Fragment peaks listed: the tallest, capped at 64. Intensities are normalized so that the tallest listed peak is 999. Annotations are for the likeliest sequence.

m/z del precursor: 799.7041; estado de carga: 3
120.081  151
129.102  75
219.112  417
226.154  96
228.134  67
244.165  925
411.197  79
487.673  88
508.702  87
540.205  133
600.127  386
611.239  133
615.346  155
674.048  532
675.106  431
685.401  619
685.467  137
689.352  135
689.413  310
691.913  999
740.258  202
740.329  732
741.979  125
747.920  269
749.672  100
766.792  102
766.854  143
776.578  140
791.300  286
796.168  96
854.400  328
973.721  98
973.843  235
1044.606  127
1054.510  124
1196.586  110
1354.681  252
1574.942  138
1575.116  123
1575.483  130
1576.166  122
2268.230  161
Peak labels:
244.165  y2 +PK
854.400  y8
1054.510  y10 +TV
1196.586  y12 +AA
219.112  b2 +FA
129.102  y1-H2O
226.154  y2-H2O
120.081  imm F
Peptide call: FAVQNSFYDEAATVAHASEDPK (about even)

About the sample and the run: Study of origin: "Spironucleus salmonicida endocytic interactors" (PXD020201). This sample is of Spironucleus salmonicida origin. Conditions of this sample: extract: native anti-HA co-immunoprecipitation eluate. Digestion protease: trypsin. The mass spectrometer used for acquisition was Orbitrap Fusion Lumos.